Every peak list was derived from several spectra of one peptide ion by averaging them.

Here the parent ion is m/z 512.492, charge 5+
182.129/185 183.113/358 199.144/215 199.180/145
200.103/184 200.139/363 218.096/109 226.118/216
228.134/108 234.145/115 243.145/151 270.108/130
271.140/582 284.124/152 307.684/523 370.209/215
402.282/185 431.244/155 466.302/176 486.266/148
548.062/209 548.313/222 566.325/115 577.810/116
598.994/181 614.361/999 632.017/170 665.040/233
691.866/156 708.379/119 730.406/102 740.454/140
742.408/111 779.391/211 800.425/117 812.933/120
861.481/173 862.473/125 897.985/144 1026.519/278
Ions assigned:
199.144,internal VV
200.103,internal AQ
200.139,internal QV-CO
228.134,internal QV
243.145,a3
271.140,b3
284.124,internal ADP
307.684,y5++
370.209,b4
402.282,y3
466.302,internal PVVVA
548.313,b6-H2O
566.325,b6
577.810,y10++
598.994,y16+++
614.361,y5
632.017,y17+++
665.040,y18+++
691.866,y12++
730.406,y20+++
800.425,y7
812.933,y14++
862.473,y15++
897.985,y16++
1026.519,y9
Rank 1: AAQVPVVVAVNKIDKPEADPDRVK
ID confidence: 99%
Modifications: none
Formula: C113H192N32O35
Theoretical neutral mass: 2557.4228 Da
Matched intensity: 70%
Bonds covered: 13 of 23
Taxon: Escherichia coli

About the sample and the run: This sample is of Escherichia coli origin. The data were collected using HCD fragmentation.